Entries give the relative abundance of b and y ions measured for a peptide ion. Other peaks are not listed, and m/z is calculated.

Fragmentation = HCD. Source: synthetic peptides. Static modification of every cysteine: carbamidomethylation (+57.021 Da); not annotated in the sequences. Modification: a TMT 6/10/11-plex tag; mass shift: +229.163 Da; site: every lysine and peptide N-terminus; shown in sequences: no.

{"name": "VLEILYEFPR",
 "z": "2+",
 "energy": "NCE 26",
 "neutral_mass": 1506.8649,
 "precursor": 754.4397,
 "x": [1089.639, 1179.641, 419.240, 329.239, 1236.708, 571.365, 442.323, 797.533, 1066.557, 937.514, 684.449, 824.430, 272.172],
 "ab": [100, 73, 69, 42, 27, 19, 18, 17, 17, 16, 15, 12, 11],
 "ann": ["b7", "y9", "y3", "b1", "b8", "b3", "b2", "b5", "y8", "y7", "b4", "y6", "y2"]}

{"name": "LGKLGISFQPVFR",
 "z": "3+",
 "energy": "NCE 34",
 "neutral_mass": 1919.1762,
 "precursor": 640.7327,
 "x": [701.945, 564.381, 175.119, 789.472, 464.323, 637.915, 520.865, 880.468, 518.309, 1050.573, 343.254, 435.812, 379.270, 1163.657, 800.005, 873.540, 793.436, 993.552, 322.187, 760.961, 400.276, 750.471, 1402.882, 421.256, 757.534, 870.618, 927.639, 1040.723, 1127.755, 1274.824],
 "ab": [100, 46, 42, 39, 35, 34, 32, 30, 27, 26, 17, 16, 15, 15, 14, 14, 11, 8, 7, 5, 4, 4, 3, 2, 2, 2, 2, 2, 2, 2],
 "ann": ["b9^2+", "b7^2+", "y1", "y12^2+", "b5^2+", "b8^2+", "b6^2+", "y7", "y4", "y9", "b1", "b4^2+", "b3^2+", "y10", "b11^2+", "b12^2+", "y6", "y8", "y2", "y11^2+", "b2", "b10^2+", "b9", "y3", "b3", "b4", "b5", "b6", "b7", "b8"]}

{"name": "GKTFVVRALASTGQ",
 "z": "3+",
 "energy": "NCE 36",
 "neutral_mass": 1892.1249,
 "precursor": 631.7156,
 "x": [147.076, 204.098, 874.035, 496.321, 795.001, 845.524, 446.786, 751.485, 545.855, 373.252, 715.966, 623.905, 305.146, 322.728, 392.178, 902.505, 659.424, 1001.574, 463.215, 803.978, 1249.690, 287.192, 803.437, 1148.642],
 "ab": [100, 82, 49, 40, 32, 32, 28, 27, 21, 18, 18, 16, 15, 13, 12, 12, 11, 11, 9, 8, 6, 5, 5, 5],
 "ann": ["y1", "y2", "b13^2+", "b5^2+", "b11^2+", "b12^2+", "b4^2+", "b10^2+", "b6^2+", "b3^2+", "b9^2+", "b7^2+", "y3", "b2^2+", "y4", "y9", "b8^2+", "y10", "y5", "y13^2+", "y12", "b1", "y8", "y11"]}

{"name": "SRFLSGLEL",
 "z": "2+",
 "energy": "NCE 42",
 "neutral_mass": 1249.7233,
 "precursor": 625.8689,
 "x": [439.258, 560.322, 495.800, 877.509, 132.102, 410.748, 473.303, 990.593, 367.232, 934.536, 261.145, 317.202, 820.488, 620.372, 1119.636, 733.456],
 "ab": [100, 69, 48, 47, 44, 18, 16, 12, 10, 10, 8, 8, 8, 7, 6, 4],
 "ann": ["b6^2+", "b8^2+", "b7^2+", "b6", "y1", "b5^2+", "b2", "b7", "b4^2+", "y8", "y2", "b1", "b5", "b3", "b8", "b4"]}

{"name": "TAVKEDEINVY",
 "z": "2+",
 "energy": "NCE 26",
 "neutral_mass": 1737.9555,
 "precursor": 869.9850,
 "x": [779.448, 729.914, 551.829, 672.892, 616.350, 331.218, 494.316, 501.323, 1344.777, 402.255, 1102.651, 1231.693, 1238.647, 1408.752, 281.150, 858.581, 1337.715, 1458.820],
 "ab": [100, 95, 35, 25, 20, 3, 3, 3, 3, 2, 2, 2, 2, 2, 1, 1, 1, 1],
 "ann": ["b10^2+", "b9^2+", "b6^2+", "b8^2+", "b7^2+", "b1", "b5^2+", "b3", "b8", "b2", "b6", "b7", "y8", "y10", "y2", "b4", "y9", "b9"]}

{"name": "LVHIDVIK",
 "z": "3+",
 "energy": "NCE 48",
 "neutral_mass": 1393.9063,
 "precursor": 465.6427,
 "x": [442.323, 343.254, 376.276, 579.382, 489.360, 290.194, 404.250, 588.428, 703.455, 807.493],
 "ab": [100, 98, 36, 18, 17, 13, 11, 7, 5, 1],
 "ann": ["b2", "b1", "y1", "b3", "y2", "b3^2+", "b5^2+", "y3", "y4", "b5"]}

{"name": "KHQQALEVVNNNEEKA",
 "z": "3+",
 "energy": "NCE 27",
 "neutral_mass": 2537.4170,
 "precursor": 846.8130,
 "x": [696.922, 647.388, 746.456, 1047.527, 803.477, 582.866, 1146.595, 526.324, 933.484, 819.441, 860.499, 490.806, 576.355, 1245.664, 447.313, 917.520, 744.399, 426.776, 705.398, 982.042, 1046.563, 1374.706, 362.747, 587.428, 724.487, 976.505, 294.218, 1392.836],
 "ab": [100, 81, 73, 40, 37, 33, 26, 21, 20, 18, 18, 14, 14, 13, 11, 10, 9, 8, 8, 8, 8, 6, 5, 5, 5, 4, 3, 3],
 "ann": ["b8^2+", "b7^2+", "b9^2+", "y7", "b10^2+", "b6^2+", "y8", "b5^2+", "y6", "y5", "b11^2+", "b4^2+", "y3", "y9", "y2", "b12^2+", "y11^2+", "b3^2+", "y4", "b13^2+", "b14^2+", "y10", "b2^2+", "b1", "b2", "y15^2+", "b1^2+", "b8"]}

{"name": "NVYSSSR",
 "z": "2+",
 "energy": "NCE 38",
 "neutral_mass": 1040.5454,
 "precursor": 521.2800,
 "x": [175.119, 443.282, 344.213, 606.345, 693.377, 698.347, 780.409, 599.278, 262.151, 349.183, 436.215],
 "ab": [100, 94, 69, 63, 45, 37, 34, 33, 13, 11, 10],
 "ann": ["y1", "b2", "b1", "b3", "b4", "y6", "b5", "y5", "y2", "y3", "y4"]}

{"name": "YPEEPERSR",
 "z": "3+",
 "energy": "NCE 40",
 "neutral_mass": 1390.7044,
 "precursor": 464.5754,
 "x": [393.234, 322.677, 500.246, 619.329, 175.119, 387.199, 262.151, 748.371, 209.630, 644.347, 490.286, 999.485, 418.252, 902.433, 451.720, 609.304, 547.295, 773.390, 274.151],
 "ab": [100, 70, 49, 42, 22, 19, 16, 14, 13, 11, 6, 5, 4, 4, 3, 3, 2, 2, 1],
 "ann": ["b1", "y5^2+", "y8^2+", "b3", "y1", "y6^2+", "y2", "b4", "y3^2+", "y5", "b2", "y8", "y3", "y7", "y7^2+", "b8^2+", "y4", "y6", "y4^2+"]}

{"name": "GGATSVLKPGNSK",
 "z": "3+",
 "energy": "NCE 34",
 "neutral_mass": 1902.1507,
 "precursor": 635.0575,
 "x": [635.400, 586.874, 731.425, 544.845, 702.398],
 "ab": [100, 10, 8, 1, 1],
 "ann": ["b9^2+", "b8^2+", "y5", "y6^2+", "b6"]}

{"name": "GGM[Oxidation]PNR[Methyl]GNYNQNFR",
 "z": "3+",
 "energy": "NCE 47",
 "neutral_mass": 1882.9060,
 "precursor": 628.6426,
 "x": [175.119, 344.213, 1012.460, 678.332, 287.192, 841.395, 491.249, 697.340, 322.187, 564.289, 436.230, 955.438, 591.792, 522.266, 724.849],
 "ab": [100, 69, 67, 42, 29, 29, 25, 25, 22, 22, 19, 19, 10, 8, 8],
 "ann": ["y1", "b2", "y8", "y5", "b1", "y6", "b3", "y11^2+", "y2", "y4", "y3", "y7", "y9^2+", "b8^2+", "b11^2+"]}

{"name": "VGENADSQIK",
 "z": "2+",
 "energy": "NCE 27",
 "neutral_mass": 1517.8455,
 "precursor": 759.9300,
 "x": [704.450, 815.410, 376.276, 1190.621, 329.239, 1143.584],
 "ab": [100, 100, 50, 50, 25, 25],
 "ann": ["y4", "b6", "y1", "y9", "b1", "b9"]}

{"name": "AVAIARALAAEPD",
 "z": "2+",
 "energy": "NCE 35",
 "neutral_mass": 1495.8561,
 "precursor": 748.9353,
 "x": [633.890, 231.098, 301.207, 400.276, 569.369, 1266.773, 584.397, 471.313, 682.417, 1097.595, 533.850, 1196.663, 406.271, 655.434, 1137.731, 498.332, 913.474, 1026.558, 134.045, 441.790, 1066.693],
 "ab": [100, 68, 31, 20, 18, 17, 16, 14, 13, 13, 12, 12, 8, 6, 6, 5, 5, 5, 4, 3, 3],
 "ann": ["b11^2+", "y2", "b1", "b2", "b10^2+", "b11", "b4", "b3", "b12^2+", "y11", "b9^2+", "y12", "b6^2+", "b5", "b10", "b8^2+", "y9", "y10", "y1", "b7^2+", "b9"]}

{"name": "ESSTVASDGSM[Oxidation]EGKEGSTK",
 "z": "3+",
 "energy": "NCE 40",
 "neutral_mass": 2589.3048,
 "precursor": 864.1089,
 "x": [1006.489, 733.393, 634.325, 359.213, 621.377, 376.276, 582.853, 804.430, 533.277, 446.245, 750.419, 477.323, 647.374, 1063.510, 564.355, 891.462, 1150.542, 554.342, 792.919],
 "ab": [100, 93, 88, 78, 68, 65, 60, 57, 46, 39, 39, 30, 29, 20, 19, 18, 16, 11, 10],
 "ann": ["b8", "b5", "b4", "b1", "y4", "y1", "y7^2+", "b6", "b3", "b2", "y5", "y2", "y8^2+", "b9", "y3", "b7", "b10", "y6^2+", "y11^2+"]}